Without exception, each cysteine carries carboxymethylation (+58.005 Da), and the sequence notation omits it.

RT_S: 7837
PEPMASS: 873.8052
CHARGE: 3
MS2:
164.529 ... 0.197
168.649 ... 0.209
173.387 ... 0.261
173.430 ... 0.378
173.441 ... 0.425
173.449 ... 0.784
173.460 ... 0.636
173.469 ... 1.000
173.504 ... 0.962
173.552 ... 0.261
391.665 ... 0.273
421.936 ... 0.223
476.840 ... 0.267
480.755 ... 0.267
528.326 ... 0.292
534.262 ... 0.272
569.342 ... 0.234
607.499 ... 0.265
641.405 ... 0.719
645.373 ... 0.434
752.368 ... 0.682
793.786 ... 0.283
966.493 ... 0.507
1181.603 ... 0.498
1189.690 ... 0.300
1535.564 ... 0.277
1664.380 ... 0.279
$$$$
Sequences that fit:
1. IPIGFIPLGQTSTLSQTLFAESGNK [0.90]
PTMs: none | Chemical formula: C119H191N29O37 | Error: -0.7 ppm | Explained intensity: 27% | Precursor neutral mass: 2618.394 Da
Ion assignments: 534.262: y5; 752.368: y7; 966.493: y9; 1181.603: y11; 528.326: b5; 641.405: b6

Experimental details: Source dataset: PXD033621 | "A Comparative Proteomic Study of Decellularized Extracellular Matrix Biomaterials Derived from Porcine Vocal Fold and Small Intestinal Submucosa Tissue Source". Species sampled: Sus scrofa. Conditions of this sample: material: vocal fold; treatment: decellularized. For digestion, trypsin was used. Spectra were acquired on Orbitrap Fusion.